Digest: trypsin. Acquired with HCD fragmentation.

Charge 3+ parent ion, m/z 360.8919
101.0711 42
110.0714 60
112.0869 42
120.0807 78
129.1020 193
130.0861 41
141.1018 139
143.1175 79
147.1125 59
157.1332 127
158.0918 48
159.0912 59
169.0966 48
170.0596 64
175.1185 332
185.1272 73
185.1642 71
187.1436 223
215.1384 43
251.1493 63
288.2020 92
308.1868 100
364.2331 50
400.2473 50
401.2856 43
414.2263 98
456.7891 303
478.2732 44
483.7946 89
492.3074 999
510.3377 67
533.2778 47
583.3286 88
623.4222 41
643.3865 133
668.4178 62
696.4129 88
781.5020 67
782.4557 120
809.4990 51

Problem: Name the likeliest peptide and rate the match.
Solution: PAIRNQIIR
Estimated probability: 0.99

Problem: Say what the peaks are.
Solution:
m/z 101.0711: imm. Q
m/z 112.0869: imm. R-NH3
m/z 141.1018: a2
m/z 157.1332: int AI-CO
m/z 158.0918: y1-NH3
m/z 169.0966: b2
m/z 175.1185: y1
m/z 185.1272: int AI
m/z 288.2020: y2
m/z 400.2473: y6++
m/z 401.2856: y3
m/z 456.7891: y7++
m/z 483.7946: y8-NH3++
m/z 492.3074: y8++
m/z 643.3865: y5
m/z 782.4557: y6-NH3

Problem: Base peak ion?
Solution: What appears at m/z 492.3074 is y8++, namely the last 8 residues (AIRNQIIR), charge 2+.

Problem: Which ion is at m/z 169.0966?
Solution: At m/z 169.0966: b2, corresponding to the first 2 residues (PA), charge 1+.

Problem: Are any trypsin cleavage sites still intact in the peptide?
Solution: No cut occurred after R4, so the count is 1.